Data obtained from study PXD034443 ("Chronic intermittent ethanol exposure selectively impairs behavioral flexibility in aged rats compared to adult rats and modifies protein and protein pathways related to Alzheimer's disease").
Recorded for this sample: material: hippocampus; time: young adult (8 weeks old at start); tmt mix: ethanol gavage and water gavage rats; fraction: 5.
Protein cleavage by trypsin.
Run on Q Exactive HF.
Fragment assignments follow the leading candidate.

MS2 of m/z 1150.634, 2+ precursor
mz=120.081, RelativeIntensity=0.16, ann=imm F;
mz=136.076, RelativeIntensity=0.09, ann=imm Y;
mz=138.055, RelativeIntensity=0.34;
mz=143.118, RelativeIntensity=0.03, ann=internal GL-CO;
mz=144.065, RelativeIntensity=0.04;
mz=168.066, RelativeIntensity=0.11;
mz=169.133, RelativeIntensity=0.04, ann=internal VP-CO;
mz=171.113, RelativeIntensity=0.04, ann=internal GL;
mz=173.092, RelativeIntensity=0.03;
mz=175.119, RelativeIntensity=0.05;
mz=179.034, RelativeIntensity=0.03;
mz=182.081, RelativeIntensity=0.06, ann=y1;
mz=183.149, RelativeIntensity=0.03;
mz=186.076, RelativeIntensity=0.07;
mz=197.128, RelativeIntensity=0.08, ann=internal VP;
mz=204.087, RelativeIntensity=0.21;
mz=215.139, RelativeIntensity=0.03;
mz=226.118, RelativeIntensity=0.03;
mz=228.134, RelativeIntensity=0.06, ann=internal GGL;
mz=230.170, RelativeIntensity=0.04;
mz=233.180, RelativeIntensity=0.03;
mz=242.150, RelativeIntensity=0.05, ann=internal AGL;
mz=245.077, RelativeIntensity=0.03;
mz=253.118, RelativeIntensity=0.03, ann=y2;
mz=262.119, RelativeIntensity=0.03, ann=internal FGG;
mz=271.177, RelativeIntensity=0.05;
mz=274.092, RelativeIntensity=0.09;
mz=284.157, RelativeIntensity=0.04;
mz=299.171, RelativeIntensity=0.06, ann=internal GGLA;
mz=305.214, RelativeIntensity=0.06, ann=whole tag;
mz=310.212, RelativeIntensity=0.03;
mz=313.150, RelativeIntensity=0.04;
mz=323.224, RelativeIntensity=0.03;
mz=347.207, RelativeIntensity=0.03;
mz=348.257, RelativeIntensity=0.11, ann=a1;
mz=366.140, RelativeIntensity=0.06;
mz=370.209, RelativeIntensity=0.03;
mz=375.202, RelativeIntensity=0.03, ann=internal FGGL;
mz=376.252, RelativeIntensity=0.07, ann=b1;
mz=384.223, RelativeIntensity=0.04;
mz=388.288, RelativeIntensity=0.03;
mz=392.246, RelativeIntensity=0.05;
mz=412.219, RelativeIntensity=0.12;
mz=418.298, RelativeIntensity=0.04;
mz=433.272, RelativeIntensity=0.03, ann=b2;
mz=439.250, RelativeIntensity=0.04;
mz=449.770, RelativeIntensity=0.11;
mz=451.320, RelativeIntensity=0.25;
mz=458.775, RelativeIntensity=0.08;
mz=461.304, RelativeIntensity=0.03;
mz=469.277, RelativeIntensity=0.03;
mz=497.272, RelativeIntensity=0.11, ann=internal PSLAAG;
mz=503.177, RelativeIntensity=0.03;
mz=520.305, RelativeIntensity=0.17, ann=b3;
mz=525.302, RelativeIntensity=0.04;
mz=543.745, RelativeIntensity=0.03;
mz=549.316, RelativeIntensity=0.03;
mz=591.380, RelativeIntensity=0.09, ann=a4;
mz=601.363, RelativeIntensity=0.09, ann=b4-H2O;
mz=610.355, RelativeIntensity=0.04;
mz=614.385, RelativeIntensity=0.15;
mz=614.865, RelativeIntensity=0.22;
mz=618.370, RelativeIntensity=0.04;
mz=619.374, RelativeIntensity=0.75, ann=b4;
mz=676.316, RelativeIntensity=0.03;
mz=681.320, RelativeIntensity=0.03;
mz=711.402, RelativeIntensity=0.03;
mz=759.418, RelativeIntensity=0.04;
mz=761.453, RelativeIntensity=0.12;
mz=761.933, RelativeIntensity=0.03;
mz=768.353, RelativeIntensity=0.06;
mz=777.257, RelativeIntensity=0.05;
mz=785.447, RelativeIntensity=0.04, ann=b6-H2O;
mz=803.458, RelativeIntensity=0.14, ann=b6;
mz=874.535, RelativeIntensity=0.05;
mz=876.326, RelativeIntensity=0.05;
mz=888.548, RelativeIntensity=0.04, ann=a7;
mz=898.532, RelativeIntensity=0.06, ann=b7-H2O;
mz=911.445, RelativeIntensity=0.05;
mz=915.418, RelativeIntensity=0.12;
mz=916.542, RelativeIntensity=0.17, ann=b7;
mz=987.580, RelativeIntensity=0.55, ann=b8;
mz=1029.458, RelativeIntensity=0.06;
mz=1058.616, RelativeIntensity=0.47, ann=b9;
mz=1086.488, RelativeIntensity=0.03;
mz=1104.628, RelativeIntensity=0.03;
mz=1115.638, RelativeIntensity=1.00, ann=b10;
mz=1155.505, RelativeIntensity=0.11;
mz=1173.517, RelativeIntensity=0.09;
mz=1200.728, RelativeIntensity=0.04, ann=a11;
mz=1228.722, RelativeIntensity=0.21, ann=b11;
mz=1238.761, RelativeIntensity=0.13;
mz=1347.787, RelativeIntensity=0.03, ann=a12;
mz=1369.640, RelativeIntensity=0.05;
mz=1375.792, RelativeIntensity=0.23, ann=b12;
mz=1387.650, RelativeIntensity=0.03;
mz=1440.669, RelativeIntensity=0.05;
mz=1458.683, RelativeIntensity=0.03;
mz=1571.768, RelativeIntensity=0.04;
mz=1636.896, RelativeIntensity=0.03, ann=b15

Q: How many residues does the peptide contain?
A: Peptide length = 22 residues.

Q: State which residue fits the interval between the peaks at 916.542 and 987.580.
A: Subtraction gives 71.038, which matches the residue mass of alanine (A) (71.037).

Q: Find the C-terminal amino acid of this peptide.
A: Y (tyrosine).

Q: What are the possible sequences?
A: [+304.2071]-AGSVPSLAAGLFFGGLAGLGAY (prob. 99%)